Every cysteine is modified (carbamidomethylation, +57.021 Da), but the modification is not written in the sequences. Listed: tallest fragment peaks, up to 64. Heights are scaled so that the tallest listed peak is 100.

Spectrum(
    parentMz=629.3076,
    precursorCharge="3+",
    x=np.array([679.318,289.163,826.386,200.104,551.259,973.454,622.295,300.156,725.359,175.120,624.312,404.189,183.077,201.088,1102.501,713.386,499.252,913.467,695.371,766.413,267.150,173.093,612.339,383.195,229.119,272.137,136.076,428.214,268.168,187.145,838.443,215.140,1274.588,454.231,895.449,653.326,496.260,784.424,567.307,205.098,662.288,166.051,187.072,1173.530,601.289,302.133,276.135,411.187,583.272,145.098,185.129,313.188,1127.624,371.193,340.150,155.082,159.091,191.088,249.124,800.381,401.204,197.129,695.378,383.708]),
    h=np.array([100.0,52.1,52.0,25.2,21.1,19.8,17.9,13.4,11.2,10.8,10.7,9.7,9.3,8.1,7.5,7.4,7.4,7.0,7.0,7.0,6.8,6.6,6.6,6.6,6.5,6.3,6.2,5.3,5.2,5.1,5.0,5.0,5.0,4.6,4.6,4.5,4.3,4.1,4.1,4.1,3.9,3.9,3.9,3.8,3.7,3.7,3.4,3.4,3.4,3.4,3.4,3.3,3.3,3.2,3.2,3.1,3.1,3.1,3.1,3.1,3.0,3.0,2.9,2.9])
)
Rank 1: AQIDALTAEFFGAFDNR
Confidence: 99%
Modified residues: none
Monoisotopic mass: 1884.9006 Da
Precursor mass error: +0.2 ppm
Cleavages seen: 15 of 16
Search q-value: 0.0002
Neutral mass: 1884.901 Da
Residues whose order the peaks leave open: A1-Q2
Peak identities:
145.098 → internal-TA-CO
155.082 → internal-TA-H2O
173.093 → internal-TA
175.120 → y1
183.077 → b2-NH3
185.129 → internal-AL
187.072 → internal-DA
187.145 → internal-LT-CO
197.129 → internal-LT-H2O
200.104 → b2
201.088 → internal-AE
205.098 → internal-FG
215.140 → internal-LT
229.119 → internal-ID
272.137 → y2-NH3
276.135 → y4 2+
289.163 → y2
300.156 → internal-IDA
302.133 → internal-TAE
313.188 → b3
401.204 → internal-DALT
404.189 → y3
411.187 → b4-NH3
428.214 → b4
499.252 → b5
551.259 → y4
612.339 → b6
622.295 → y5
662.288 → y6-NH3
679.318 → y6
695.371 → b7-H2O
713.386 → b7
766.413 → b8-H2O
784.424 → b8
826.386 → y7
895.449 → b9-H2O
913.467 → b9
973.454 → y8
1102.501 → y9
1173.530 → y10
1274.588 → y11

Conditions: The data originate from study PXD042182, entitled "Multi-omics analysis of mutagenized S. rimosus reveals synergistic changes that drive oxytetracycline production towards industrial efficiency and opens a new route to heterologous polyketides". Derived from Streptomyces rimosus subsp. rimosus. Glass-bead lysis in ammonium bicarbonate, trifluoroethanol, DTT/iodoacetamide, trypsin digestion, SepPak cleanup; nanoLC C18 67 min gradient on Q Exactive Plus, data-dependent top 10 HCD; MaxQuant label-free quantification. Recorded for this sample: material: cells. The proteins were cleaved with trypsin. Processing: isotope clusters collapsed and converted to charge 1; other peaks left as measured.